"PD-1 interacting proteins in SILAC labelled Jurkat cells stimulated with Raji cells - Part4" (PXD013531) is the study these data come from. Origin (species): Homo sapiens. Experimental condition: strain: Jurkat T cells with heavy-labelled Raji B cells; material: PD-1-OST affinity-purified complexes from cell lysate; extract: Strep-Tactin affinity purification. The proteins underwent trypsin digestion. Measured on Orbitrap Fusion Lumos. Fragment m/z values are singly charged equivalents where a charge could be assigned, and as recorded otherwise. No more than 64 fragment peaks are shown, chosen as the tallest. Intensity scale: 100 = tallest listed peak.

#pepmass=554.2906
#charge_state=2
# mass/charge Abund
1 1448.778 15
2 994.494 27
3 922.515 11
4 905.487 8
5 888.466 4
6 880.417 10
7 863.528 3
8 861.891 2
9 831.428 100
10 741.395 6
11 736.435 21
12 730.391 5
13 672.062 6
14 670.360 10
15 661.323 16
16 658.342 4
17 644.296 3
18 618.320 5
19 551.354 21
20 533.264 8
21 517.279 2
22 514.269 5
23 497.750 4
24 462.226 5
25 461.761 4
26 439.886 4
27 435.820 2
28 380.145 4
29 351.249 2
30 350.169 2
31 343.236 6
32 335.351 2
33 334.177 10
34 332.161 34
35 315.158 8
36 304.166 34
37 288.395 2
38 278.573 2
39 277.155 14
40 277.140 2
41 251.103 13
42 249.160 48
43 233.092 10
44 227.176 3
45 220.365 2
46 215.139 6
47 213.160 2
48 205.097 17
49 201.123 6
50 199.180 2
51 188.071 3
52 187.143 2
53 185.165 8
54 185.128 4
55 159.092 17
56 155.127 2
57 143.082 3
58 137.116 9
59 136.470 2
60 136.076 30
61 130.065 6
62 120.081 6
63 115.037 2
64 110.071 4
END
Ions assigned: 831.428 is y7, 249.160 is a2, 136.076 is immonium Y, 994.494 is y8, 661.323 is y5, 277.155 is b2, 334.177 is b3, 137.116 is y1-H2O, 315.158 is y2, 533.264 is y4, 120.081 is immonium F, 462.226 is y3, 497.750 is y8^2+, 644.296 is y5-NH3, 155.127 is y1
Putative peptide: LYGIQAFC(+57.02)K(+8.01)
Confidence: 0.99
Other possibilities: none
PTMs: carbamidomethylation on C8 and a heavy SILAC label on K9; Chemical formula: C45[13C]6H78N10[15N]2O13S; Precursor error: -0.7 ppm; Intensity explained: 45%; Cleavages seen: 8 of 8; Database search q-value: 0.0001; Protein match: GrpE protein homolog 1, mitochondrial (GRPEL1, Q9HAV7); Organism: Homo sapiens; Observed mass: 1106.567 Da; Residues whose order the peaks leave open: none